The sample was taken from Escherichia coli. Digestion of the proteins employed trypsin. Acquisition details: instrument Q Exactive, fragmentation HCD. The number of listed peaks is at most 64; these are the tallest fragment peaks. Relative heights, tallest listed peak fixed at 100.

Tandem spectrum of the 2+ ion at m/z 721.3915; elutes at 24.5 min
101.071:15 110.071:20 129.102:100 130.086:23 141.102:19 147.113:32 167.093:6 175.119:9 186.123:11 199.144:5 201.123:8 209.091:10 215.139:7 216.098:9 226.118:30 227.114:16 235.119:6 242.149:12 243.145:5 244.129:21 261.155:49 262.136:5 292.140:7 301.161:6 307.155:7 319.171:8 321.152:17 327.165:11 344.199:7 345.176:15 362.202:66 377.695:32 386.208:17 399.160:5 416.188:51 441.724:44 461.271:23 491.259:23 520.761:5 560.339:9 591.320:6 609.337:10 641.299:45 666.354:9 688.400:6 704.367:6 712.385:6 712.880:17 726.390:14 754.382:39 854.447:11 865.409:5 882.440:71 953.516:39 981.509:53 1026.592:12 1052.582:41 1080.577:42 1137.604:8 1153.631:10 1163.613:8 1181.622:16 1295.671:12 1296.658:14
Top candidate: [Carbamidomethyl]-SRDPQLQVVTNK
Chance of being right: 65%
Precursor neutral mass: 1440.768 Da
Peak annotations: {"y(1)-H2O": 129.102, "b(7)": 882.440, "y(3)": 362.202, "b(8)": 981.509, "b(3)": 416.188, "y(2)": 261.155, "b(5)": 641.299, "b(7)++": 441.724, "b(9)": 1080.577, "a(9)": 1052.582, "b(6)": 754.382, "a(8)": 953.516, "y(1)": 147.113, "b(6)++": 377.695, "internal PQ": 226.118, "y(4)": 461.271, "b(8)++": 491.259, "y(1)-NH3": 130.086, "y(2)-NH3": 244.129, "prec-NH3++": 712.880, "b(10)": 1181.622, "y(3)-NH3": 345.176, "Imm-Q": 101.071, "a(6)": 726.390, "y(9)": 1026.592, "b(11)": 1295.671, "internal QL": 242.149, "a(7)": 854.447, "a(10)": 1153.631, "internal TN": 216.098, "y(5)": 560.339, "b(10)-H2O": 1163.613, "internal VT": 201.123, "prec-H2O++": 712.385, "b(2)": 301.161, "y(6)": 688.400, "b(10)++": 591.320, "y(2)-H2O": 243.145, "b(3)-NH3": 399.160, "internal VV": 199.144, "b(7)-NH3": 865.409}